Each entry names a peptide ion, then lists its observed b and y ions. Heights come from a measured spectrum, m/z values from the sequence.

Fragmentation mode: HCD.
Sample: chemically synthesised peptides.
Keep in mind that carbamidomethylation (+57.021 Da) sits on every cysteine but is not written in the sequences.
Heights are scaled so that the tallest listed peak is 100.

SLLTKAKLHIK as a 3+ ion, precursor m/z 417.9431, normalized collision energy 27
<pre>
  147.113,"10" <y1>
  201.123,"24" <b2>
  260.197,"4" <y2>
  397.256,"4" <y3>
  419.287,"13" <y7++>
  469.811,"30" <y8++>
  496.816,"2" <b9++>
  510.340,"4" <y4>
  526.353,"100" <y9++>
  553.358,"1" <b10++>
  582.895,"10" <y10++>
  638.435,"4" <y5>
  709.472,"11" <y6>
  837.567,"6" <y7>
  938.615,"2" <y8>
</pre>

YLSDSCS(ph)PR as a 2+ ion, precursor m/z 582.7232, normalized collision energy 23
<pre>
  175.119,"3" <y1>
  272.172,"10" <y2>
  277.155,"36" <b2>
  364.187,"5" <b3>
  439.170,"2" <y3>
  444.650,"4" <y7++>
  479.214,"3" <b4>
  501.192,"5" <y8++>
  566.246,"1" <b5>
  599.201,"3" <y4>
  686.233,"7" <y5>
  801.260,"10" <y6>
  888.292,"100" <y7>
  1001.376,"7" <y8>
</pre>

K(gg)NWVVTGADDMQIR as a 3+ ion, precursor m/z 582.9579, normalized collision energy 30
<pre>
  175.119,"23" <y1>
  288.203,"15" <y2>
  321.672,"3" <b4++>
  357.188,"12" <b2>
  389.182,"3" <y6++>
  416.262,"31" <y3>
  421.730,"5" <b6++>
  453.211,"3" <y8++>
  503.735,"12" <y9++>
  543.267,"32" <b3>
  547.302,"45" <y4>
  642.336,"87" <b4>
  662.329,"60" <y5>
  741.404,"49" <b5>
  777.356,"100" <y6>
  842.452,"9" <b6>
  848.393,"39" <y7>
  899.473,"12" <b7>
  905.415,"85" <y8>
  1006.462,"72" <y9>
  1105.531,"10" <y10>
  1200.564,"3" <b10>
</pre>

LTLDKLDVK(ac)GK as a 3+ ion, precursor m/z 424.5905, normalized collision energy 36
<pre>
  147.113,"48" <y1>
  204.134,"52" <y2>
  215.139,"53" <b2>
  374.240,"95" <y3>
  415.261,"29" <y7++>
  472.774,"28" <y8++>
  473.308,"58" <y4>
  529.316,"11" <y9++>
  579.840,"8" <y10++>
  588.335,"78" <y5>
  701.419,"100" <y6>
  829.514,"34" <y7>
  944.541,"51" <y8>
</pre>

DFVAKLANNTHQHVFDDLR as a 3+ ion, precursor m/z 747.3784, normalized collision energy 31
<pre>
  175.119,"9" <y1>
  263.103,"50" <b2>
  288.203,"100" <y2>
  362.171,"30" <b3>
  403.230,"11" <y3>
  433.208,"9" <b4>
  451.230,"2" <y7++>
  518.257,"2" <y4>
  583.789,"4" <y9++>
  606.312,"2" <b11++>
  634.313,"4" <y10++>
  665.325,"15" <y5>
  670.341,"4" <b12++>
  674.387,"8" <b6>
  691.334,"3" <y11++>
  738.871,"6" <b13++>
  745.424,"2" <b7>
  764.394,"14" <y6>
  783.874,"26" <y13++>
  788.405,"3" <b14++>
  840.416,"30" <y14++>
  861.939,"1" <b15++>
  901.453,"22" <y7>
  904.464,"18" <y15++>
  919.453,"3" <b16++>
  939.982,"25" <y16++>
  976.966,"12" <b17++>
  989.516,"5" <y17++>
  1029.511,"9" <y8>
  1074.558,"1" <b10>
  1166.570,"4" <y9>
  1211.617,"2" <b11>
</pre>

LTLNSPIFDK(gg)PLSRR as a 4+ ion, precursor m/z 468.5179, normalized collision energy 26
<pre>
  215.139,"10" <b2>
  314.698,"1" <y5++>
  378.212,"7" <y8+++>
  435.767,"17" <y6++>
  448.258,"14" <y10+++>
  477.269,"4" <y11+++>
  493.281,"19" <y7++>
  529.298,"9" <b5>
  552.978,"2" <y13+++>
  566.815,"100" <y8++>
  586.660,"1" <y14+++>
  623.357,"14" <y9++>
  626.351,"7" <b6>
  671.883,"23" <y10++>
  715.399,"16" <y11++>
  739.435,"2" <b7>
  772.421,"27" <y12++>
</pre>

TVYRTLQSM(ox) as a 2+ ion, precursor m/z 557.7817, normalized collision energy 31
<pre>
  166.053,"47" <y1>
  201.123,"39" <b2>
  253.085,"98" <y2>
  381.144,"11" <y3>
  520.288,"11" <b4>
  621.336,"11" <b5>
  734.420,"27" <b6>
  751.377,"11" <y6>
  862.478,"90" <b7>
  914.440,"100" <y7>
  949.510,"26" <b8>
  1013.508,"3" <y8>
</pre>

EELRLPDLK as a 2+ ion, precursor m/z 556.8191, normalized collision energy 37
<pre>
  147.113,"50" <y1>
  259.092,"6" <b2>
  260.197,"60" <y2>
  375.224,"2" <y3>
  427.777,"3" <y7++>
  472.277,"5" <y4>
  528.278,"14" <b4>
  585.361,"2" <y5>
  641.362,"6" <b5>
  741.462,"2" <y6>
  853.441,"100" <b7>
  966.525,"6" <b8>
  983.588,"2" <y8>
</pre>